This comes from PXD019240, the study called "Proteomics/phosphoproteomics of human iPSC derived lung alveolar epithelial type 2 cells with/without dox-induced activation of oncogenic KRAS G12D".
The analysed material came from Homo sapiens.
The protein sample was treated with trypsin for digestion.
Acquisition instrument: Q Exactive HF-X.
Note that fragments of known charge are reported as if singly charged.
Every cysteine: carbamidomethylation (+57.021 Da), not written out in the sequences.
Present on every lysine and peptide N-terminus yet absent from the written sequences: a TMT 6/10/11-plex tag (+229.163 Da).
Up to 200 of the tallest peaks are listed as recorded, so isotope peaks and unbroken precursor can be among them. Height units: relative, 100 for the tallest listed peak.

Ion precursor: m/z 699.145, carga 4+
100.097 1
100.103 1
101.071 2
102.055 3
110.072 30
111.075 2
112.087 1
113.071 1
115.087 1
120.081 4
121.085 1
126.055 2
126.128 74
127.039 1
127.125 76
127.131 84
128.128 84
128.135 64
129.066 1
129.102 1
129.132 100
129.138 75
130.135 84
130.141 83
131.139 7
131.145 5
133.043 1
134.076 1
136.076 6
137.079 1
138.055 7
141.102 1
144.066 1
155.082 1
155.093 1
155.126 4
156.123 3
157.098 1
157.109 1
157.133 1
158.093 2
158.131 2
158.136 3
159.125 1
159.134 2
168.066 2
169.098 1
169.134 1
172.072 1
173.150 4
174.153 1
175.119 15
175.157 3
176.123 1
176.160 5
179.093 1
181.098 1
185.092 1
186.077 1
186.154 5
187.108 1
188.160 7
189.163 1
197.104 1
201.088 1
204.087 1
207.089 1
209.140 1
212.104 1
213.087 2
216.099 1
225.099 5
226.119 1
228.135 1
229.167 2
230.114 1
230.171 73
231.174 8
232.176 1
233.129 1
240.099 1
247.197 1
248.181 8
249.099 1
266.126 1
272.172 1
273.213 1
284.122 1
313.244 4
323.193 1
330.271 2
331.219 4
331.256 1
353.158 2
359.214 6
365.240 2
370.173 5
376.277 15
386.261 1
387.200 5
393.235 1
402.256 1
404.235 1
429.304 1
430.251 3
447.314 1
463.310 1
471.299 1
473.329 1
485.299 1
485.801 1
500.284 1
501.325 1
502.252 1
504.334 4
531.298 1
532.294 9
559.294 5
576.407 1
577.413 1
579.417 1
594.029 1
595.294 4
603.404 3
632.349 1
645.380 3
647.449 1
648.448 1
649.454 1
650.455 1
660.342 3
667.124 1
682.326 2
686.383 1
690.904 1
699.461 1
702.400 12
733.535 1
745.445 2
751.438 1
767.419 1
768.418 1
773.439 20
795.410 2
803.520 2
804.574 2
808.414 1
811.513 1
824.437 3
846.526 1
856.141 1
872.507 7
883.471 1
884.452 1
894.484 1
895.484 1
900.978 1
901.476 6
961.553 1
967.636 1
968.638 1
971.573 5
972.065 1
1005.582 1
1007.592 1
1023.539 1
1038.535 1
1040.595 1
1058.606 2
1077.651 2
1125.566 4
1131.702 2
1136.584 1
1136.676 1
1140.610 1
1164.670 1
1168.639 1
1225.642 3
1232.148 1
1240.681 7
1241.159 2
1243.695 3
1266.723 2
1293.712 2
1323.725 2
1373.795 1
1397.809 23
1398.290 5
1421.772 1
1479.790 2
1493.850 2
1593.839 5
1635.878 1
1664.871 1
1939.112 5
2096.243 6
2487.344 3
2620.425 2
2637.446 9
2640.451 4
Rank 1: EAETFKEQGNAYYAKK
Estimated confidence: fairly high
Other possibilities: none
Monoisotopic mass: 2792.5520 Da
Backbone bonds with an ion: 11 of 15
Protein match: DnaJ homolog subfamily C member 7 (DNAJC7, Q99615)
Position in protein: 27-42
Species: Homo sapiens
Peak annotations:
101.07	imm(Q)
102.06	imm(E)
120.08	imm(F)
121.09	imm(F) iso1
126.13	reporter
127.13	reporter
127.13	reporter
128.13	reporter
128.14	reporter
129.13	reporter
129.14	reporter
130.14	reporter
130.14	reporter
131.14	reporter
131.15	reporter
136.08	imm(Y)
137.08	imm(Y) iso1
230.17	tag ion
231.17	tag ion iso1
232.18	tag ion iso2
331.22	a1
359.21	b1
376.28	y1
402.26	a2
430.25	b2
531.30	a3
559.29	b3
632.35	a4
660.34	b4
733.54	y2
804.57	y3
967.64	y4
1058.61	y12-H2O 2+
1136.68	a6
1164.67	b6
1293.71	b7
1421.77	b8